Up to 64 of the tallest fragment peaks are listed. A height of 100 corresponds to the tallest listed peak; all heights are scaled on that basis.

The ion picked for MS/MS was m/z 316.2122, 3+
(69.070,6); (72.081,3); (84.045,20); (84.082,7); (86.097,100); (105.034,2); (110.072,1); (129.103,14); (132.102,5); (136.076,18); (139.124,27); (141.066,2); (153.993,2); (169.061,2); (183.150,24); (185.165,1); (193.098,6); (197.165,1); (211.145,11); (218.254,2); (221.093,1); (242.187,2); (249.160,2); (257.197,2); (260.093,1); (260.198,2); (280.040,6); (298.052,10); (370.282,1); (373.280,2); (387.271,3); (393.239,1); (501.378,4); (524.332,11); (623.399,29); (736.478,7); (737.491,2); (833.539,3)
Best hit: IPIVHRVL
Probability correct: 50%
Also possible: IPIVHRVI, probability 50%
These differ only by I and L, which have the same mass.
Neutral mass: 945.615 Da
Explained peaks (first sequence): 72.081 is immonium V; 86.097 is immonium L/I; 110.072 is immonium H; 132.102 is y1; 183.150 is a2; 211.145 is b2; 387.271 is y3; 393.239 is internal VHR; 524.332 is y4; 623.399 is y5; 736.478 is y6; 833.539 is y7

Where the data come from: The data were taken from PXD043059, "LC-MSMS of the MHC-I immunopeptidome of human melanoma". The specimen is from Homo sapiens. Conditions of this sample: extract: MHC class I immunoprecipitated peptides. Enzyme: none (no digestion step). MS instrument: orbitrap.